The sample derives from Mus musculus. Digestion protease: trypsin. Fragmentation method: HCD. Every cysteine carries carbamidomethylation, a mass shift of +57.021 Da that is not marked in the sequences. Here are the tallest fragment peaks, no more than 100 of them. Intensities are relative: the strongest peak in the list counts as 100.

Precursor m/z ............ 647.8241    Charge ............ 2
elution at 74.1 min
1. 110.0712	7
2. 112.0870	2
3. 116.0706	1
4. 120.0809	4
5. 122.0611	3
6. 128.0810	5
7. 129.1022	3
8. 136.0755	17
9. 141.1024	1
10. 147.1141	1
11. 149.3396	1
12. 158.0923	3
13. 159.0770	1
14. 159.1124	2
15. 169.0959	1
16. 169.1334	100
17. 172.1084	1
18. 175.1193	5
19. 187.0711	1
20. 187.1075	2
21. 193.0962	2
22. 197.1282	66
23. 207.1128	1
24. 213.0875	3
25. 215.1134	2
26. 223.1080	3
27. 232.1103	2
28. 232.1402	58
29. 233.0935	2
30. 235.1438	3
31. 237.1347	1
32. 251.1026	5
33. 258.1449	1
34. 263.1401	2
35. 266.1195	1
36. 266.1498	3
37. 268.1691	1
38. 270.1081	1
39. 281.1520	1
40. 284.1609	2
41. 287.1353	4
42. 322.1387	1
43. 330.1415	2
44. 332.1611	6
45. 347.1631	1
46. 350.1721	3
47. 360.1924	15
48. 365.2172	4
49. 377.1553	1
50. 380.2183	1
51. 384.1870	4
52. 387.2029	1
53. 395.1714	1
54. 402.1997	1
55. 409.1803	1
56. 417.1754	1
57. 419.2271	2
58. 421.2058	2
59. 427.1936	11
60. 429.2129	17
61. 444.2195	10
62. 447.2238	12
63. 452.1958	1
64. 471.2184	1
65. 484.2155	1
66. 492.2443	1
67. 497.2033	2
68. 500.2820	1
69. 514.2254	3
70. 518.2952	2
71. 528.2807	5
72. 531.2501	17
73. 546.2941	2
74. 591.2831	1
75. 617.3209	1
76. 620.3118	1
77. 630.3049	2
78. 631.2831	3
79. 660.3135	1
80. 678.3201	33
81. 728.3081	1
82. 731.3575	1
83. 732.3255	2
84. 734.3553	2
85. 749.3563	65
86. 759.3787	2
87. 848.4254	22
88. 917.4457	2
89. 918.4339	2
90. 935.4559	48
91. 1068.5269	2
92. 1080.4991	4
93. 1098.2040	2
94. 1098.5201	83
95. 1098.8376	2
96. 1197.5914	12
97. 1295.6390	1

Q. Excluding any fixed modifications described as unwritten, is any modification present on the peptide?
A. None.

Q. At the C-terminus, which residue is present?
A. Arginine, written R.

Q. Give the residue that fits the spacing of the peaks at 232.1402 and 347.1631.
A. The spacing of 115.0229 matches aspartate (D), whose residue mass is 115.0269.

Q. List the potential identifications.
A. PVYSVAFSPDGR
Confidence: confident
Alternative assignments: none

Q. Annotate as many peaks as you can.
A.
112.0870  imm. R-NH3
120.0809  imm. F
136.0755  imm. Y
158.0923  y1-NH3
159.1124  internal-SV-CO
169.0959  internal-SV-H2O
169.1334  a2
175.1193  y1
187.1075  internal-SV
197.1282  b2
213.0875  internal-PD
215.1134  y2-NH3
223.1080  internal-YS-CO
232.1402  y2
233.0935  internal-YS-H2O
235.1438  internal-VY-CO
251.1026  internal-YS
258.1449  internal-SVA
263.1401  internal-VY
270.1081  internal-PDG
330.1415  y3-NH3
332.1611  internal-FSP
347.1631  y3
350.1721  internal-VYS
360.1924  b3
419.2271  a4
421.2058  internal-YSVA
427.1936  y4-NH3
429.2129  b4-H2O
444.2195  y4
447.2238  b4
514.2254  y5-NH3
518.2952  a5
528.2807  b5-H2O
531.2501  y5
546.2941  b5
660.3135  y6-H2O
678.3201  y6
732.3255  y7-NH3
749.3563  y7
848.4254  y8
917.4457  y9-H2O
918.4339  y9-NH3
935.4559  y9
1098.5201  y10
1197.5914  y11

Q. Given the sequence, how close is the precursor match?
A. Since the calculated m/z is 647.8250, the error works out to -1.3 ppm.